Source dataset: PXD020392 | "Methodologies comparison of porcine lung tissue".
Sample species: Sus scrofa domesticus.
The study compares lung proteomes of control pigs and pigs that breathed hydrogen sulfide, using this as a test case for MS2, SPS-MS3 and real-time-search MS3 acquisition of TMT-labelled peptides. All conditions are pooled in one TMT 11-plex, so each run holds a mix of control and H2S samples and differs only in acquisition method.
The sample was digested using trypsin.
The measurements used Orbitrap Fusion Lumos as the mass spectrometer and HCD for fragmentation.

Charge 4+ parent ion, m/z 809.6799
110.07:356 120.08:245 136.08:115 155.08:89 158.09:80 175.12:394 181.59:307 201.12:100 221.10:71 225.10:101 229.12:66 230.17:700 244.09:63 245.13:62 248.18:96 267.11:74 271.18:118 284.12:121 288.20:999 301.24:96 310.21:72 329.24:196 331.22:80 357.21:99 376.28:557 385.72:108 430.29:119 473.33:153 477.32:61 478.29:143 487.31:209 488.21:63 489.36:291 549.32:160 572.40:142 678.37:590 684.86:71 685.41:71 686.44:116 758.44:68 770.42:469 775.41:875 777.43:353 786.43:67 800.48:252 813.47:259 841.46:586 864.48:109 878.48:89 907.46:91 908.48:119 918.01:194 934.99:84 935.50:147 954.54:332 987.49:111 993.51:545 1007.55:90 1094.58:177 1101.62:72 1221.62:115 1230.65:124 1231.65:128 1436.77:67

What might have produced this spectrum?
(+229.16)-VTGPEGALFEHSVETPLVRPDPFQDLR - secure, 99%

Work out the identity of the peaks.
175.12: y1 +R, 288.20: y2 +L, 775.41: y6, 987.49: y8 +PD, 777.43: y13 2+, 934.99: y16 2+ +SVE, 329.24: b1 +(+229.16)-V, 430.29: b2 +T, 487.31: b3 +G, 770.42: b6 +PEG, 841.46: b7 +A, 954.54: b8 +L, 1101.62: b9 +F, 1230.65: b10 +E, 158.09: y1-NH3, 271.18: y2-NH3, 301.24: a1, 813.47: a7, 155.08: int GP, 201.12: int VE-CO, 225.10: int HS, 229.12: int VE, 244.09: int QD, 245.13: int PF, 267.11: int EH, 284.12: int GPE, 310.21: int PLV, 488.21: int DPFQ, 110.07: immonium H, 120.08: immonium F, 230.17: whole tag, 935.50: y16 2+ 13C, 1231.65: b10 13C
Likely interfering peptide: (+229.16)-TFAEVTDLDNEVNNM(+15.99)LK(+229.16) (3+, m/z 809.76): 376.28: y1, 478.29: b2, 489.36: y2, 549.32: b3, 678.37: b4, 864.48: y5, 878.48: b6, 993.51: b7, 1221.62: b9